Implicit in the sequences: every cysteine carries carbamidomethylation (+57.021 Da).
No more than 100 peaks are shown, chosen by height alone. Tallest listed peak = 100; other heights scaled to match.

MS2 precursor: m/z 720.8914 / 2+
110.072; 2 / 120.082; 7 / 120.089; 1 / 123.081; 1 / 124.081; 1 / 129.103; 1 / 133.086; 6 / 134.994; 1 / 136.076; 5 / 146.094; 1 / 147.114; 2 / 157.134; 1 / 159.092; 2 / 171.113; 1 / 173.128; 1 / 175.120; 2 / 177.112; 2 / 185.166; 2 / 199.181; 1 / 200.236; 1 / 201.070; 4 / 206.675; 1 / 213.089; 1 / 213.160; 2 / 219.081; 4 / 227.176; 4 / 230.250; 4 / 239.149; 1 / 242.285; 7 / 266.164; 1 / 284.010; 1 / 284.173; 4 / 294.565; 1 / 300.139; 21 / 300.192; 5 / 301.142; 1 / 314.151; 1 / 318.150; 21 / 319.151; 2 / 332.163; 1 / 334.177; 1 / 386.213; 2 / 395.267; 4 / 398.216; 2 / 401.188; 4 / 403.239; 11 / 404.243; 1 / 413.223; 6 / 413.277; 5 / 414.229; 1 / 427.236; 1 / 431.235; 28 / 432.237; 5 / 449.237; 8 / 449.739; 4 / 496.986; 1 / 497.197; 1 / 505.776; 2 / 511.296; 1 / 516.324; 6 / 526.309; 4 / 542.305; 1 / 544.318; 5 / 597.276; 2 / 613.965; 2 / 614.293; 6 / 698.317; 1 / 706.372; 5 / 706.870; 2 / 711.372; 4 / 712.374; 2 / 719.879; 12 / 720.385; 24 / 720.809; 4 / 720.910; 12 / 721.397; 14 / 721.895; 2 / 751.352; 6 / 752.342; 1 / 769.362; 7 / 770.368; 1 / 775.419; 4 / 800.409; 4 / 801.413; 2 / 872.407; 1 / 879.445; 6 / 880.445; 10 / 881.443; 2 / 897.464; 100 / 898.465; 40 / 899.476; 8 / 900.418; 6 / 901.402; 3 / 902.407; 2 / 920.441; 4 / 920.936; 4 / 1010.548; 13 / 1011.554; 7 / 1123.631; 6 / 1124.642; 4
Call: MSVIIPGMTLNHK (almost certain)
Modified residues: none | Precursor error: +3.7 ppm | Explained intensity: 66% | Bonds covered: 9 of 12 | Protein's organism: Homo sapiens | Neutral mass: 1439.768 Da
Marked peaks:
immonium H: 110.072
y1-H2O: 129.103
y1: 147.114
internal VI-CO: 185.166
internal II-CO: 199.181
b2-H2O: 201.070
internal VI: 213.160
b2: 219.081
internal II: 227.176
y2-H2O: 266.164
y2: 284.173
b3-H2O: 300.139
internal SVI: 300.192
b3-H2O iso1: 301.142
b3: 318.150
b3 iso1: 319.151
y3: 398.216
a4: 403.239
a4 iso1: 404.243
b4-H2O: 413.223
internal SVII: 413.277
b4-H2O iso1: 414.229
b4: 431.235
b4 iso1: 432.237
y8++: 449.237
y8++ iso1: 449.739
y9++: 505.776
y4: 511.296
a5: 516.324
b5-H2O: 526.309
b5: 544.318
y7: 800.409
y7 iso1: 801.413
y8-H2O: 879.445
y8-NH3: 880.445
y8-NH3 iso1: 881.443
y8: 897.464
y8 iso1: 898.465
y8 iso2: 899.476
y9: 1010.548
y9 iso1: 1011.554
y10: 1123.631
y10 iso1: 1124.642

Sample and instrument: The biological material was derived from Homo sapiens. Protein digestion was performed with trypsin. The fragments were produced by HCD.